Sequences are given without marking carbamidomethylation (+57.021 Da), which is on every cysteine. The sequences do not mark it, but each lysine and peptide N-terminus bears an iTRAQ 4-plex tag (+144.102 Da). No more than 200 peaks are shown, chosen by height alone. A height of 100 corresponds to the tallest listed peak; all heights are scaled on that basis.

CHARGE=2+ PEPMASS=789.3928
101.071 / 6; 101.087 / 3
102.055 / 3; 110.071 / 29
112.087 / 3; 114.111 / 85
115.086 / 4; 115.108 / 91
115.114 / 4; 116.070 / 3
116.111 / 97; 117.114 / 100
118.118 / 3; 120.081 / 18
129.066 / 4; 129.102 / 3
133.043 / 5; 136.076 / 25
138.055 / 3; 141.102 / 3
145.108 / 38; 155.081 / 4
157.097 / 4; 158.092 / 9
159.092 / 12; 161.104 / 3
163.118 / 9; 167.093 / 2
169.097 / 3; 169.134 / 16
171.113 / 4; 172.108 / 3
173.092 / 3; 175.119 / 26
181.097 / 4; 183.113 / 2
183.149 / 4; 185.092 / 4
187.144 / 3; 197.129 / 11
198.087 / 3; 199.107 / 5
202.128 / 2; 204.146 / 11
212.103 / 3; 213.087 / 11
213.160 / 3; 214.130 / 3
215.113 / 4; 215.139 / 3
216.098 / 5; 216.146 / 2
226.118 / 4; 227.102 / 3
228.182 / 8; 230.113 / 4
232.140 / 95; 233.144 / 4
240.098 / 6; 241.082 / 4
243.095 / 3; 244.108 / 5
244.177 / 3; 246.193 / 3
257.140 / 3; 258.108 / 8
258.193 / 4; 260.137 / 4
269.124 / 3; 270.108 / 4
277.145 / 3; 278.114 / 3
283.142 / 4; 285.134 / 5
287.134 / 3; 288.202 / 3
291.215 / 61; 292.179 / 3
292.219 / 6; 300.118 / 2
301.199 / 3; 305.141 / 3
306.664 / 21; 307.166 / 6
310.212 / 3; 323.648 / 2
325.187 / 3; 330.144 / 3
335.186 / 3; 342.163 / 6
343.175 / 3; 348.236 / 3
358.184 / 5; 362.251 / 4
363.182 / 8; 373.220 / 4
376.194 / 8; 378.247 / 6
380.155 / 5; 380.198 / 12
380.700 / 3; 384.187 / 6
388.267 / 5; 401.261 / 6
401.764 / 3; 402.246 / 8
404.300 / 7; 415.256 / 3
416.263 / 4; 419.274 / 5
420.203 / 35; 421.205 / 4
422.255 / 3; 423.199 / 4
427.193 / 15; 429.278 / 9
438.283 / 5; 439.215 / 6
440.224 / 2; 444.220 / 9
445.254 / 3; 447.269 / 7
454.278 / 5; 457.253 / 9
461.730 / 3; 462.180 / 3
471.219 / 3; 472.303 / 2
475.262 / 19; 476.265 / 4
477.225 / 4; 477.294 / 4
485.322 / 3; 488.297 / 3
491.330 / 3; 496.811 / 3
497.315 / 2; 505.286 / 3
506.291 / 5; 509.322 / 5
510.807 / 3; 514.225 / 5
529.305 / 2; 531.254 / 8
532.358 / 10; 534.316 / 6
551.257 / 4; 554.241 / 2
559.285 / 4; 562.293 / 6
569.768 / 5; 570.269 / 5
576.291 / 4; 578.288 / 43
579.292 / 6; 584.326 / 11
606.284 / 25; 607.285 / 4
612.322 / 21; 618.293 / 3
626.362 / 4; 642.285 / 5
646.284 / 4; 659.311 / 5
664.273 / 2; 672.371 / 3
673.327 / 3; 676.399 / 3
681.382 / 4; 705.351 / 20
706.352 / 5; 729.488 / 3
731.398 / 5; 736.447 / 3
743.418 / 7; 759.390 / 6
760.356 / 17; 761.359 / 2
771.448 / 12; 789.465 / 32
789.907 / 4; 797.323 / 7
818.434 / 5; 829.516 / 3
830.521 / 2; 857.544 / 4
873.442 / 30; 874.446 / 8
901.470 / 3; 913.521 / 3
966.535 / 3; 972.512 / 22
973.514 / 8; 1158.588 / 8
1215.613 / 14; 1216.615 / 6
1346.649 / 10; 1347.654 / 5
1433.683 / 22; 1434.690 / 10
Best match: SMGWVLTQSPDGR
Confidence: firm, 99%
Modifications: only the fixed ones
Calculated monoisotopic mass: 1576.7790 Da
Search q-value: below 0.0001
From protein: glycerol kinase (Gykl1, Q8C635)
Position in protein: 510-522
Taxon: Mus musculus
Observed mass: 1576.771 Da
Order not shown by the fragments: P10-D11
Identified fragments: 101.071 is immonium Q; 112.087 is immonium R-NH3; 114.111 is reporter; 115.108 is reporter; 115.114 is reporter; 116.111 is reporter; 117.114 is reporter; 118.118 is reporter+i; 145.108 is whole tag; 158.092 is y1-NH3; 159.092 is immonium W; 175.119 is y1; 204.146 is a1; 214.130 is y2-H2O; 215.113 is y2-NH3; 232.140 is b1; 233.144 is b1+i; 270.108 is internal PDG; 300.118 is internal SPD; 330.144 is y3-NH3; 335.186 is a2; 343.175 is internal GWV; 363.182 is b2; 420.203 is b3; 421.205 is b3+i; 427.193 is y4-NH3; 444.220 is y4; 514.225 is y5-NH3; 531.254 is y5; 578.288 is a4; 579.292 is a4+i; 606.284 is b4; 607.285 is b4+i; 642.285 is y6-NH3; 659.311 is y6; 705.351 is b5; 706.352 is b5+i; 760.356 is y7; 761.359 is y7+i; 818.434 is b6; 873.442 is y8; 874.446 is y8+i; 901.470 is b7-H2O; 972.512 is y9; 973.514 is y9+i; 1158.588 is y10; 1215.613 is y11; 1216.615 is y11+i; 1346.649 is b11; 1347.654 is b11+i

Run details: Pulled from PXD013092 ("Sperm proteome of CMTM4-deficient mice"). The sample comes from Mus musculus. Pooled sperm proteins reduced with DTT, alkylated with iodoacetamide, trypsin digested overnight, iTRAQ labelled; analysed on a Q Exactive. Experimental condition: material: sperm; itraq mix: Cmtm4 knockout and wild type. Proteins were subjected to digestion with trypsin. Instrument | Q Exactive.